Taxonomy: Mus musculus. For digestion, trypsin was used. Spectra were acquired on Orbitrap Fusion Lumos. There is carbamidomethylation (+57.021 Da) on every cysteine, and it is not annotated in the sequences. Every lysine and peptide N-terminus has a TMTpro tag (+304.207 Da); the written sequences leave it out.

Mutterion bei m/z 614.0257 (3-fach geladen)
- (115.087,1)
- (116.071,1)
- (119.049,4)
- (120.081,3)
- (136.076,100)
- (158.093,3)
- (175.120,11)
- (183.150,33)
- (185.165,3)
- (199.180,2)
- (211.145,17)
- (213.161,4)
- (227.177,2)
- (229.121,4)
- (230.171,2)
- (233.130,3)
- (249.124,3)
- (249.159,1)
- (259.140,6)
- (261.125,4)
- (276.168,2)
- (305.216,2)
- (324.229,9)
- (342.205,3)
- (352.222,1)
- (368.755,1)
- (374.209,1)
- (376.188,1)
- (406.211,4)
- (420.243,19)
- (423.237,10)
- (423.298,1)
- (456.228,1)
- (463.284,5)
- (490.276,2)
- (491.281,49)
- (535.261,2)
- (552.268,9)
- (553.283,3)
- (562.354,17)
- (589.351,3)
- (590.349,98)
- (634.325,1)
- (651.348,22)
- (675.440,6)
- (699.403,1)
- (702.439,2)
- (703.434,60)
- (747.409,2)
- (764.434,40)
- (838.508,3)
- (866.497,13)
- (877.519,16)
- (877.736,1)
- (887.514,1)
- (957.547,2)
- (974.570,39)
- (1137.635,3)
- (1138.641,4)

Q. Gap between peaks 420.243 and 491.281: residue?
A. Peak-to-peak difference 71.038; matches alanine (A), residue mass 71.037.

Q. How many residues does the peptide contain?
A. 13 residues.

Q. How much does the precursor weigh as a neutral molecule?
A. Subtract 1.00728 from the m/z and multiply the result by 3: 1839.055 Da.

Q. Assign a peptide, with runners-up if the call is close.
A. DAVIYPILVEFTR
How sure: very strong

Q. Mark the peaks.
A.
- 120.08: imm(F)
- 136.08: imm(Y)
- 158.09: y1-NH3
- 175.12: y1
- 183.15: PI-CO internal
- 185.17: VI-CO internal
- 199.18: IL-CO internal
- 211.15: PI internal
- 213.16: VI internal
- 227.18: IL internal
- 229.12: VE internal
- 233.13: YP-CO internal
- 249.12: FT internal
- 259.14: y2-NH3
- 261.13: YP internal
- 276.17: y2
- 305.22: tag ion
- 324.23: PIL internal
- 342.21: LVE internal
- 374.21: y6-NH3++
- 376.19: VEF internal
- 406.21: y3-NH3
- 420.24: b1
- 423.24: y3
- 423.30: PILV internal
- 463.28: a2
- 491.28: b2
- 562.35: a3
- 590.35: b3
- 634.33: y5-NH3
- 651.35: y5
- 675.44: a4
- 703.43: b4
- 747.41: y6-NH3
- 764.43: y6
- 838.51: a5
- 866.50: b5
- 877.52: y7
- 957.55: y8-NH3
- 974.57: y8
- 1137.64: y9
- 1138.64: y9 M+1

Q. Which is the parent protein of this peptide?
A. Hypoxia up-regulated protein 1 (Hyou1, Q9JKR6), residues 439 to 451.

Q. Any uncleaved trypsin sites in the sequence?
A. No.

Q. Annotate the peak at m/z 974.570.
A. The peak at m/z 974.570 is y8: the last 8 residues (PILVEFTR), charge 1+.